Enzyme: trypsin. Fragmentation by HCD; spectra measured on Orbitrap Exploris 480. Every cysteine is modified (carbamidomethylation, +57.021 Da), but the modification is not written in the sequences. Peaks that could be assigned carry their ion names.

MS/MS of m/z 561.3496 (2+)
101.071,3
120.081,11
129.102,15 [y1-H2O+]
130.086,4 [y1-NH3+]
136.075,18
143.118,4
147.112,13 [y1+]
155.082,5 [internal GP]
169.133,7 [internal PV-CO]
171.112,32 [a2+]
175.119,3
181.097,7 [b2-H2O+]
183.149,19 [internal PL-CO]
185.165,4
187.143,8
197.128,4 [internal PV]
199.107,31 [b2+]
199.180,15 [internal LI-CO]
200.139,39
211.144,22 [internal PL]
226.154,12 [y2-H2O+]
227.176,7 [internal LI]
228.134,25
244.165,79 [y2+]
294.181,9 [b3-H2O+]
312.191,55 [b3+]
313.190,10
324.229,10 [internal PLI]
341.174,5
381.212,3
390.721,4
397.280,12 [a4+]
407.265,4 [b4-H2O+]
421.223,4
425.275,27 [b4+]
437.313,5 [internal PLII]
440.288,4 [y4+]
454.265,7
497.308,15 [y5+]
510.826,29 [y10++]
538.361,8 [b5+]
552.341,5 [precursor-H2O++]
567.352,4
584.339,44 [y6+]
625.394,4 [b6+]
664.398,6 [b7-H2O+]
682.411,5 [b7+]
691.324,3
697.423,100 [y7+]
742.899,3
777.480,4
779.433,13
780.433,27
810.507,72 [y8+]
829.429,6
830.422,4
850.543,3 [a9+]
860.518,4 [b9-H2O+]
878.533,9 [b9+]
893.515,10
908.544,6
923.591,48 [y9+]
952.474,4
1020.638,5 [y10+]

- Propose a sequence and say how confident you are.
  TPLIISGPVPK (0.99)

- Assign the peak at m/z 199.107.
  The annotation at m/z 199.107 is b2+, which stands for the first 2 residues (TP), charge 1+.